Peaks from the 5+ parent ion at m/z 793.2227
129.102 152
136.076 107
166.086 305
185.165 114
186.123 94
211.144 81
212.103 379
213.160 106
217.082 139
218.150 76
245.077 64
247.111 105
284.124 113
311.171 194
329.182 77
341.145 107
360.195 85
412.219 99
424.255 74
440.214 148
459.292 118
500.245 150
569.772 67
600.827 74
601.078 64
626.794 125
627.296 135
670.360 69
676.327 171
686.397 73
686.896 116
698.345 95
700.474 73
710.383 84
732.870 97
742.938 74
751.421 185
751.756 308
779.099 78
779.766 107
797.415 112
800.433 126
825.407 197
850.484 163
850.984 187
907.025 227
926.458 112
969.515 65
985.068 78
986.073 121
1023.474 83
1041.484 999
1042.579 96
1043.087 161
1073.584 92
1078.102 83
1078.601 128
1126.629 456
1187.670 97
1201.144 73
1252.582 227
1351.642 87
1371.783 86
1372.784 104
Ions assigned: [(218.150, "y2 +AK"), (459.292, "y4 +LQ"), (700.474, "y6 +KI"), (1073.584, "y9 +EED"), (1371.783, "y12 +GKI"), (686.397, "y12 2+"), (742.938, "y13 2+ +L"), (850.484, "y15 2+ +SQ"), (907.025, "y16 2+ +I"), (985.068, "y18 2+ +GV"), (1042.579, "y19 2+ +D"), (1078.102, "y20 2+ +A"), (1126.629, "y21 2+ +P"), (751.421, "y21 3+"), (800.433, "y22 3+ +M(+15.99)"), (245.077, "b2 +DE"), (500.245, "b4 +VR"), (710.383, "b6 +PI"), (825.407, "b7 +D"), (926.458, "b8 +T"), (1041.484, "b9 +D"), (569.772, "b10 2+ +P"), (1252.582, "b11 +N"), (626.794, "b11 2+"), (1351.642, "b12 +V"), (676.327, "b12 2+"), (732.870, "b13 2+ +L"), (129.102, "y1-H2O"), (329.182, "y3-NH3"), (1023.474, "b9-H2O"), (217.082, "a2"), (797.415, "a7"), (185.165, "internal-VL-CO"), (186.123, "internal-GK"), (211.144, "internal-PI"), (212.103, "internal-PN"), (213.160, "internal-VL"), (247.111, "internal-VM(+15.99)"), (284.124, "internal-PAD"), (311.171, "internal-PNV"), (341.145, "internal-PADG"), (360.195, "internal-LVM(+15.99)"), (424.255, "internal-PNVL"), (440.214, "internal-PADGV"), (670.360, "internal-PNVLVM(+15.99)"), (627.296, "b11 2+ isotope"), (686.896, "y12 2+ isotope"), (751.756, "y21 3+ isotope"), (850.984, "y15 2+ isotope"), (1043.087, "y19 2+ isotope"), (1078.601, "y20 2+ isotope"), (1372.784, "y12 isotope")]
Sequence: DEVRPIDTDPNVLVM(+15.99)PADGVISQLGKIEEDKILQAK (confidence 99%)
Monoisotopic mass: 3961.0718 Da
Precursor error: +1.3 ppm
Backbone bonds with an ion: 23 of 35
Protein: Phosphatidylserine decarboxylase proenzyme (psd, P0A8K3)
Protein positions: 73-108
Order taken from the database: D1-E2, V3-R4, P5-I6, G19-V20, S22-Q23, G25-I27, E28-D30, K31-I32, L33-Q34, A35-K36

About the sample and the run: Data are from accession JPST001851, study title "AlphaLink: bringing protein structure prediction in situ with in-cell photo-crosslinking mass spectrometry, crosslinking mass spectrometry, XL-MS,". The sample was taken from Escherichia coli. Photo-leucine labelled E. coli UV-crosslinked in cells; membrane enrichment, SDS-PAGE in-gel trypsin digestion, SCX then SEC fractionation; C18 nanoLC on Orbitrap Fusion Lumos, DDA, decision-tree HCD, Orbitrap MS2. The sample: run type: fraction series; strain: K12; material: cells; treatment: photo-leucine labelling and in-cell UV crosslinking; dose: 0.75 mM photo-leucine; time: 22 h growth; medium: M9 minimal medium with 0.2% glucose; extract: membrane fraction, crosslinked peptides enriched by SCX and SEC; fraction: SCX18_SEC6. Peptides were generated by digestion with trypsin. Instrument used: Orbitrap Fusion Lumos.